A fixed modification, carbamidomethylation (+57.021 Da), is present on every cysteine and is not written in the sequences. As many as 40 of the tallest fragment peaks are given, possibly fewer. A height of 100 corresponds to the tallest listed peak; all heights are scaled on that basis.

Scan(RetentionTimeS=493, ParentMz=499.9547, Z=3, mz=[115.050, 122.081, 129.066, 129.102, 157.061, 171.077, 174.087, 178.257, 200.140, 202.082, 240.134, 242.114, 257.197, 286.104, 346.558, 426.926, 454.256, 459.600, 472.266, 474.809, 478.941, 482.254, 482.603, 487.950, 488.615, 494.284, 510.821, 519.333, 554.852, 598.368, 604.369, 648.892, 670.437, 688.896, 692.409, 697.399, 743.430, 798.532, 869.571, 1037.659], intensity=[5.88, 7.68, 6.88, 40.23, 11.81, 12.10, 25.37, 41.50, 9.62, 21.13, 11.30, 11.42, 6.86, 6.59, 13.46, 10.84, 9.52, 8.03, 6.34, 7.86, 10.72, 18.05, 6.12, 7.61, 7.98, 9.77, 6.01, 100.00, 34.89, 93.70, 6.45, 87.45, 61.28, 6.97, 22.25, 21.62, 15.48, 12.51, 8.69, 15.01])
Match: NSTSAPAAKPKRAKA - near certain, 99%
PTMs: none | Molecular formula: C63H112N22O20 | Calculated monoisotopic mass: 1496.8423 Da | Precursor error: -0.0 ppm | Share of listed intensity explained: 64% | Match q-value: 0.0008 | Protein's organism: Homo sapiens | Termini: one end was not made by the enzyme | Order not fixed by the main ion series: P6-A7, P10-A15
Marked peaks:
| m/z | ion |
|---|---|
| 519.333 | y10^2 |
| 598.368 | y12^2 |
| 648.892 | y13^2 |
| 670.437 | y6 |
| 554.852 | y11^2 |
| 174.087 | a2 |
| 692.409 | y14^2 |
| 202.082 | b2 |
| 1037.659 | y10 |
| 798.532 | y7 |
| 240.134 | APA internal |
| 494.284 | prec-17^3 |
| 200.140 | y2-18 |
| 869.571 | y8 |
| 286.104 | b3-17 |
| 510.821 | y10-17^2 |

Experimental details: Species sampled: Homo sapiens. Experimental condition: material: cell lysate affinity pull-down; extract: anti-HA pull-down. The protein sample was treated with Glu-C for digestion. Fragmentation: HCD; instrument: Orbitrap Fusion Lumos.